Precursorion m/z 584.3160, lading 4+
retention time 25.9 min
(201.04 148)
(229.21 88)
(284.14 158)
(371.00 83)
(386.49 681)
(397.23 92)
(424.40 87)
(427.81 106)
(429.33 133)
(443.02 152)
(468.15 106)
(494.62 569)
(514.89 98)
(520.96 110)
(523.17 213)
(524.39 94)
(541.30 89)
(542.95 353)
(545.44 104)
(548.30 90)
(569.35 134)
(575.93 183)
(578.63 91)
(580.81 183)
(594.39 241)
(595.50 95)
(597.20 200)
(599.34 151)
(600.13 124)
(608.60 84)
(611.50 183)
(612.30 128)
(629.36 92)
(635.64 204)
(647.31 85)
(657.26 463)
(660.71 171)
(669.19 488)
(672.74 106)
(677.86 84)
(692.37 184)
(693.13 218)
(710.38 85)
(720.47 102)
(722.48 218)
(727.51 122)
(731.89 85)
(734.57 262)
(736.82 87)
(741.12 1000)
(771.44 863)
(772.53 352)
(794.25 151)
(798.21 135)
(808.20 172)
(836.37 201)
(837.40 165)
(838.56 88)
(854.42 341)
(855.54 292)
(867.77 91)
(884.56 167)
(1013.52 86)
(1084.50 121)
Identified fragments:
545.44	y4
771.44	y6 +PE
386.49	y6++
884.56	y7 +L
1013.52	y8 +E
1084.50	y9 +A
542.95	y9++
599.34	y10++ +L
657.26	y11++ +D
692.37	y12++ +A
741.12	y13++ +P
494.62	y13+++
798.21	y14++ +N
541.30	b5
371.00	b7++ +AQ
854.42	b8 +N
427.81	b8++
569.35	b11++ +PAD
594.39	b6-H2O
722.48	b7-H2O
836.37	b8-H2O
595.50	b6-H2O 13C
772.53	y6 13C
Match: EGVRVAQNPADLAELPEEKIR
Confidence: 99%
Close rivals: n/a
Mods: none | Formula: C100H168N30O34 | Share of listed intensity explained: 53% | Cleavages seen: 11 of 20 | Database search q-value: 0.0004 | Neutral mass: 2333.235 Da | Order not fixed by the main ion series: E1-V5, A6-Q7, P16-E17, E18-R21

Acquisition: Sampled organism(s): Caenorhabditis elegans. The sample: strain: N2; genotype: wild type; material: whole worms; time: young adult; extract: amyloid enrichment (water-recovered, NaCl-precipitated insoluble fraction). The digest was prepared with trypsin. For these measurements the instrument was Orbitrap Fusion Lumos and fragmentation was done by HCD. Fragment masses are of low resolution, good to about 0.5 m/z.